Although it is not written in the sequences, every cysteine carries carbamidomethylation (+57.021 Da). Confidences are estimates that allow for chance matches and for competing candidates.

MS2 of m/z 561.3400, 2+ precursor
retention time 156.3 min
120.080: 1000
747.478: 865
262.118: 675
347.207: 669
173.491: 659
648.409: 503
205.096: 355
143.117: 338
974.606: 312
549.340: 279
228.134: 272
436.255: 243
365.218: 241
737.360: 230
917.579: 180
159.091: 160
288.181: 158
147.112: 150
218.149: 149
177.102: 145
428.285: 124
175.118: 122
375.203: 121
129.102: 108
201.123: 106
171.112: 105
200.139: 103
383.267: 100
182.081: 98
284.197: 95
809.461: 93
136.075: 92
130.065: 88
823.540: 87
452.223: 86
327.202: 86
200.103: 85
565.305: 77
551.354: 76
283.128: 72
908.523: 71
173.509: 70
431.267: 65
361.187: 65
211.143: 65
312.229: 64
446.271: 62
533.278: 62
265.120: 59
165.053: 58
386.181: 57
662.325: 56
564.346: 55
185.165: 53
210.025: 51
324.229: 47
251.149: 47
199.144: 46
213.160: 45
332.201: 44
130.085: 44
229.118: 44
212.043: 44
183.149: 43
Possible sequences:
* FGGIVVLAFAK (confidence 0.99)
PTMs: none
Molecular formula: C56H88N12O12
Calculated mass: 1120.6645 Da
Matched intensity: 69%
Backbone bonds with an ion: 10 of 10
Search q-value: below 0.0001
Peak annotations: y1 147.112; y2 218.149; y3 365.218; y4 436.255; y5 549.340; y6 648.409; y7 747.478; y9 917.579; y10 974.606; b2 205.096; b3 262.118; b4 375.203; y1-H2O 129.102; y1-NH3 130.085; y2-H2O 200.139; y2-NH3 201.123; y3-H2O 347.207; a2 177.102; internal GI-CO 143.117; internal GI 171.112; internal IV-CO 185.165; internal VV 199.144; internal IV 213.160; internal GGI 228.134; internal VLA 284.197; internal IVV 312.229; internal GGIV 327.202; internal VVLA 383.267; internal VLAF 431.267; immonium F 120.080

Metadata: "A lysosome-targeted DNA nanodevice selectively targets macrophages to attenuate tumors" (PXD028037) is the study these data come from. Sample from Mus musculus. Proteolysis was carried out with trypsin. The measurements used Orbitrap Fusion Lumos as the mass spectrometer and HCD for fragmentation.